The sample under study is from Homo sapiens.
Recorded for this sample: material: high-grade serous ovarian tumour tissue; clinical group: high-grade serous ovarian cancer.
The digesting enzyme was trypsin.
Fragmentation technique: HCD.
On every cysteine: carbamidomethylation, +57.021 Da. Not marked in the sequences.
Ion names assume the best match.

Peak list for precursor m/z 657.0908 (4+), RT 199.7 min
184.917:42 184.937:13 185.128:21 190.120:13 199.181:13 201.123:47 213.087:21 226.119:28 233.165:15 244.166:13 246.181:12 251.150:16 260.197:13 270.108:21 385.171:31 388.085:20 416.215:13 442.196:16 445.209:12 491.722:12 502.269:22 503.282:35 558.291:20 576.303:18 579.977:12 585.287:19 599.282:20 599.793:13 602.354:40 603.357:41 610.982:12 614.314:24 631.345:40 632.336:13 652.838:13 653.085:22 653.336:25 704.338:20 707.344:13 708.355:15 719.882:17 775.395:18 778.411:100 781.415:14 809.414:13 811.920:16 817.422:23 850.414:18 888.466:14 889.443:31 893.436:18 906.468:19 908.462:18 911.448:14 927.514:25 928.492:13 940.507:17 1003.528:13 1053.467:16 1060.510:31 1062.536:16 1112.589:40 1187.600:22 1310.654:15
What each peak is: 246.18 [y2 +VK], 503.28 [y4 +EQ], 631.35 [y5 +Q], 778.41 [y6 +F], 906.47 [y7 +Q], 1003.53 [y8 +P], 502.27 [y8++], 1187.60 [y10 +PS], 704.34 [b5], 817.42 [b6 +I], 1060.51 [b8 +QD], 599.28 [b9++ +H], 1310.65 [b10 +L], 719.88 [b11++ +K], 811.92 [b13++ +PS], 708.36 [b17+++], 614.31 [y5-NH3], 888.47 [y7-H2O], 889.44 [y7-NH3], 652.84 [p-NH3++++], 653.09 [p-NH3++++ M+1], 653.34 [p-NH3++++ M+2]
First choice: (carb)-ELDRFIQDHLKPSPQFQEQVK
Assignment confidence: 0.99
Other candidates: none in contention
Mods: carbamylation on the N-terminus; Formula: C117H181N33O36; Explained intensity: 40%; Protein's organism: Homo sapiens; Precursor neutral mass: 2624.334 Da; Order not shown by the fragments: E1-F5, Q7-D8, P12-S13, E18-Q19, V20-K21